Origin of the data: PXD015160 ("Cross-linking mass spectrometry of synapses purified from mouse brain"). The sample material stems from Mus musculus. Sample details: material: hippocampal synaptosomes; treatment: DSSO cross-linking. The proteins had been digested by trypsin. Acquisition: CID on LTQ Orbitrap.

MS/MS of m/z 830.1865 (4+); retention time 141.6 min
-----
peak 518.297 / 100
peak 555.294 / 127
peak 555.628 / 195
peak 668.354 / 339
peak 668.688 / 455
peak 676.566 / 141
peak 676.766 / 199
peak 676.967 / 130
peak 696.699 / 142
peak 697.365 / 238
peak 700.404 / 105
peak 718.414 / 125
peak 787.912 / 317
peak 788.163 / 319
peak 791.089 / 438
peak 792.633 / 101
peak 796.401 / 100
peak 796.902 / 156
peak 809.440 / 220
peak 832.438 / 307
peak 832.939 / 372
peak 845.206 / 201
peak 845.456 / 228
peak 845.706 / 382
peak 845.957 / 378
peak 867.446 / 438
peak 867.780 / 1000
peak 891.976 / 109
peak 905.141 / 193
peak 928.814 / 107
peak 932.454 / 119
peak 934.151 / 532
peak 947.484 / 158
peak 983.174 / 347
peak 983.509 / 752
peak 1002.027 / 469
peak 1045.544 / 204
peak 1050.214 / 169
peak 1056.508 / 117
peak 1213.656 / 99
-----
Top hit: AVSLFSLNDPALSPEIPPAHSPVHSHLSLER 0.90
Mods: none; Monoisotopic mass: 3316.7204 Da; Precursor mass error: -1.1 ppm; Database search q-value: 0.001; Protein match: Signal-induced proliferation-associated 1-like protein 3 (Sipa1l3, G3X9J0)
Matched peaks:
b5: 518.297
y15+++: 555.294
y15+++ iso1: 555.628
y18+++: 668.354
y18+++ iso1: 668.688
y19+++: 697.365
b7-H2O: 700.404
b7: 718.414
y22+++: 791.089
y15++: 832.438
y15++ iso1: 832.939
y24+++: 867.446
y24+++ iso1: 867.780
y25+++: 905.141
y26+++: 934.151
b9: 947.484
y27+++: 983.174
y27+++ iso1: 983.509
y18++: 1002.027
y19++: 1045.544